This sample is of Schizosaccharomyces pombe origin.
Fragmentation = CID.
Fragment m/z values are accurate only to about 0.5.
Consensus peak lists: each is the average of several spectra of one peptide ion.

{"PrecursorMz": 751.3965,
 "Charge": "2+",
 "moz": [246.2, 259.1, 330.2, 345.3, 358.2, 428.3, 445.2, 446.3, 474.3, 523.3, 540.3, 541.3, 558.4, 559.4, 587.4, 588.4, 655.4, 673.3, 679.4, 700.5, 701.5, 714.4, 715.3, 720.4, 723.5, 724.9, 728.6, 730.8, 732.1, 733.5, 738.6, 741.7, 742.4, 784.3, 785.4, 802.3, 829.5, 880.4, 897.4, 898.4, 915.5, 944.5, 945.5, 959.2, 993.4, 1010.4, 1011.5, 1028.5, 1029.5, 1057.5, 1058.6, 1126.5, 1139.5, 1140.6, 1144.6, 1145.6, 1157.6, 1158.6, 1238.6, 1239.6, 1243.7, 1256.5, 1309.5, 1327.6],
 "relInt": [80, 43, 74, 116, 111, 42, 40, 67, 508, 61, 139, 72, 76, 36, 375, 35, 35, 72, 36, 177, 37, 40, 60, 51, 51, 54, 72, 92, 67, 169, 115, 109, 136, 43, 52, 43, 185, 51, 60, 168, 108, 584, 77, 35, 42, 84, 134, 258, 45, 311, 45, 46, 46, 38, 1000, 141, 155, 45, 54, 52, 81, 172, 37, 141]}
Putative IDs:
* SGNVSLDEIIEVAR 99%
Modifications: none
Monoisotopic mass: 1500.7784 Da
Bond coverage: 12 of 13
Assigned peaks: 246.2 y2, 345.3 y3, 474.3 y4, 587.4 y5, 700.5 y6, 829.5 y7, 944.5 y8, 1057.5 y9, 1144.6 y10, 1243.7 y11, 679.4 y12++, 259.1 b3, 358.2 b4, 445.2 b5, 558.4 b6, 673.3 b7, 802.3 b8, 915.5 b9, 1028.5 b10, 1157.6 b11, 1327.6 b13, 428.3 b5-NH3, 540.3 b6-H2O, 655.4 b7-H2O, 784.3 b8-H2O, 785.4 b8-NH3, 897.4 b9-H2O, 898.4 b9-NH3, 1011.5 b10-NH3, 1139.5 b11-H2O, 1238.6 b12-H2O, 330.2 a4, 742.4 precursor-H2O++, 559.4 b6 13C, 588.4 y5 13C, 701.5 y6 13C, 945.5 y8 13C, 1029.5 b10 13C, 1058.6 y9 13C, 1145.6 y10 13C, 1158.6 b11 13C